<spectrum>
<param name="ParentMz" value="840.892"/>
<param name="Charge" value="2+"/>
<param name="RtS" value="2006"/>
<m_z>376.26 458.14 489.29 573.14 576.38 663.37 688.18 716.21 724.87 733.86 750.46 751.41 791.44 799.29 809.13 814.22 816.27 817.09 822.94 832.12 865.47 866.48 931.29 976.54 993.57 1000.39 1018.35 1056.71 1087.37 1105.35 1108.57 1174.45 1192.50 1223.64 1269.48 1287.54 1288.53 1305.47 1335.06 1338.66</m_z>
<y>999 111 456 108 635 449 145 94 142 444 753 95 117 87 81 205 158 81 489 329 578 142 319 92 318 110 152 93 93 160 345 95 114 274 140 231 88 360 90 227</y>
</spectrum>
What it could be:
#1 VDQDDDQDSSSLK[TMT6plex] [0.99]
Modifications: a TMT 6/10/11-plex tag on K13 | Molecular formula: C64[13C]4H110N17[15N]O31 | Calculated mass: 1679.7689 Da | Intensity explained: 88% | Backbone bonds with an ion: 12 of 12 | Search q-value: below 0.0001 | From protein: RING finger protein 214 (RNF214, Q8ND24) | Protein positions: 186-198 | Neutral mass: 1679.769 Da | Order not shown by the fragments: none
Peak annotations: y1 = 376.26, b4 = 458.14, y2 = 489.29, b5 = 573.14, y3 = 576.38, y4 = 663.37, b6 = 688.18, y11-H2O++ = 724.87, y11++ = 733.86, y5 = 750.46, y5 iso1 = 751.41, y12++ = 791.44, b7-NH3 = 799.29, b7 = 816.27, b7 iso1 = 817.09, precursor-H2O++ = 832.12, y6 = 865.47, y6 iso1 = 866.48, b8 = 931.29, y7-NH3 = 976.54, y7 = 993.57, b9-H2O = 1000.39, b9 = 1018.35, b10-H2O = 1087.37, b10 = 1105.35, y8 = 1108.57, b11-H2O = 1174.45, b11 = 1192.50, y9 = 1223.64, b12-H2O = 1287.54, b12-H2O iso1 = 1288.53, b12 = 1305.47, y10 = 1338.66

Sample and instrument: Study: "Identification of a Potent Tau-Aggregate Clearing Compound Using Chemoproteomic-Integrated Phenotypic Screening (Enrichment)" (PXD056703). The sample is from Homo sapiens. The sample: strain: SH-SY5Y; material: cell lysate; extract: streptavidin enrichment of probe-labelled proteins. Cleavage enzyme: trypsin. Spectra from Orbitrap Fusion Lumos, fragmentation method CID. Expect fragment mass errors of up to 0.5 m/z.